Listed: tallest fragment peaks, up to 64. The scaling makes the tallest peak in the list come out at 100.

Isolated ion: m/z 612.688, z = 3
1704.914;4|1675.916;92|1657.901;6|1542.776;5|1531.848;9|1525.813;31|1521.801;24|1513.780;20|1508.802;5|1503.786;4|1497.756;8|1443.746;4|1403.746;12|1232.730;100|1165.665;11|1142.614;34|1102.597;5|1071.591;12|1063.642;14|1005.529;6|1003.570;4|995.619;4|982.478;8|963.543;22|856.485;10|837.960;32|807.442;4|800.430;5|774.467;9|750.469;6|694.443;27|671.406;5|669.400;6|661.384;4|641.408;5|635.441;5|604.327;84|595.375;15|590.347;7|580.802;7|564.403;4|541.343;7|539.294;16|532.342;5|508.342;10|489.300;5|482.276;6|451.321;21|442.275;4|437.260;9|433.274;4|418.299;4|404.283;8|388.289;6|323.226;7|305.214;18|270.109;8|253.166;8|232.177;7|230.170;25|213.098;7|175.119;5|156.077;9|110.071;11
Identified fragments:
- 451.321: y1 +K[TMTpro]
- 508.342: y2 +G
- 595.375: y3 +S
- 694.443: y4 +V
- 963.543: y7 +PGD
- 482.276: y7++
- 1232.730: y9 +LR
- 489.300: b2 +[TMTpro]-PS
- 604.327: b3 +D
- 437.260: b5++ +LR
- 1142.614: b8 +PGD
- 856.485: b5-NH3
- 270.109: int(PGD)
- 305.214: cleaved tag
Potential peptides:
1. [TMTpro]-PSDLRPGDVSGK[TMTpro], very high
Intensity explained: 42%
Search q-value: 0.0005
Source protein: Caldesmon 1 (Cald1, E9QA15)
Precursor neutral mass: 1835.042 Da
Residues whose order the peaks leave open: P1-S2, L4-R5, P6-D8

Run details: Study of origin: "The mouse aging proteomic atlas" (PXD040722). Sample species: Mus musculus. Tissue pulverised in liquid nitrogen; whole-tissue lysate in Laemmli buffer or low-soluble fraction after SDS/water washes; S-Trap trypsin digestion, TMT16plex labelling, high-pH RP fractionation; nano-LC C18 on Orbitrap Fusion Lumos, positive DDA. Conditions of this sample: strain: C57BL/6J; genotype: wild type; mixed in run: ages 6, 15, 24 and 30 months. The sample was digested using trypsin. Spectra from Orbitrap Fusion Lumos.